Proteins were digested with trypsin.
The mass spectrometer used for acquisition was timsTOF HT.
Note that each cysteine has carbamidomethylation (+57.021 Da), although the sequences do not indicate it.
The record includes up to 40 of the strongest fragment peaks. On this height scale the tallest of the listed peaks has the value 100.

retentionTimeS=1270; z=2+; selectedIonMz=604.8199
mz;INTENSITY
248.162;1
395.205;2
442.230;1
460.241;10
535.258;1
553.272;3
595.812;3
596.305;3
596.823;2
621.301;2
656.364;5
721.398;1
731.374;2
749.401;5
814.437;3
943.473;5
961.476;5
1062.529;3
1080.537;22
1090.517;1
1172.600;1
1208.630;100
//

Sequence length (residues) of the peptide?
Residues: 11.

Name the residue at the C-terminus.
Residue: lysine (K).

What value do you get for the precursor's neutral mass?
The neutral mass is 1207.625 Da, from (m/z − 1.00728) × 2.

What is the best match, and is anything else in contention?
KHEGTPVPDTK 99%

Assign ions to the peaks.
248.162 = y2 | 460.241 = y4 | 656.364 = y6 | 814.437 = y8 | 943.473 = y9 | 1080.537 = y10 | 395.205 = b3 | 553.272 = b5 | 749.401 = b7 | 961.476 = b9 | 1062.529 = b10 | 442.230 = y4-H2O | 535.258 = b5-H2O | 721.398 = a7 | 595.812 = prec-H2O 2+ | 596.305 = prec-NH3 2+ | 1208.630 = prec